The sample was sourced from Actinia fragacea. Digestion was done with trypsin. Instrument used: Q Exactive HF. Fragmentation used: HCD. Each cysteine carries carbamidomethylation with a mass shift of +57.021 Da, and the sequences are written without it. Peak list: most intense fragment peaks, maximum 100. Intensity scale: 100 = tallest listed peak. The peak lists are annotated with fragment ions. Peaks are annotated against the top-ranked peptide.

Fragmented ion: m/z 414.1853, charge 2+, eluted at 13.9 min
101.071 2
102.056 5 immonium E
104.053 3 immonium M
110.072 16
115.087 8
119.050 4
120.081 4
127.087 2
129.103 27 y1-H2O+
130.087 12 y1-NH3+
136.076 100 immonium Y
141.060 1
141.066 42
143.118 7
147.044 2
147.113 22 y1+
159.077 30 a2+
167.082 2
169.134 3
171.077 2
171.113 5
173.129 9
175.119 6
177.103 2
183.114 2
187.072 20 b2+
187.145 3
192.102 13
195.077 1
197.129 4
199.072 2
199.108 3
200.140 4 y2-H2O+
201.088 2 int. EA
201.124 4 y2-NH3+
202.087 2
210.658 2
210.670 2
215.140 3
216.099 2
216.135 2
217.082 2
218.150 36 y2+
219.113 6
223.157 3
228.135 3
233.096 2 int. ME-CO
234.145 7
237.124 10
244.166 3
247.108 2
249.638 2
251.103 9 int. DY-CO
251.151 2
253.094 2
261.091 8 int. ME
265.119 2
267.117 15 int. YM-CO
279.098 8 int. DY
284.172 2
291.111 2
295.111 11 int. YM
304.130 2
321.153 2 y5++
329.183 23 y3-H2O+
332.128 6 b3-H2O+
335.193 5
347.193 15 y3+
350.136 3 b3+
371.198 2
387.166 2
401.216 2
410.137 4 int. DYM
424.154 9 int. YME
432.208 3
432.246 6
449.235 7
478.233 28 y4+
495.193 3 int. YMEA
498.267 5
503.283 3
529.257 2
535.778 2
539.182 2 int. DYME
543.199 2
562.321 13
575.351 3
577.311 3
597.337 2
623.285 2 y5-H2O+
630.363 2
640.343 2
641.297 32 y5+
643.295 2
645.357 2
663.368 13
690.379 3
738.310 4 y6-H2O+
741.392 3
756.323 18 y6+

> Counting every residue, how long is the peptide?
Length: 7 residues.

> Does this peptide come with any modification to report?
No.

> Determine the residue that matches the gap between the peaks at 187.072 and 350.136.
Delta = 163.064; match: tyrosine (Y) (residue mass 163.063).

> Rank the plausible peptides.
ADYMEAK
How sure: firm
Runners-up: -

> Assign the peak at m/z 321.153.
The m/z 321.153 peak is y5++, meaning the last 5 residues (YMEAK), charge 2+.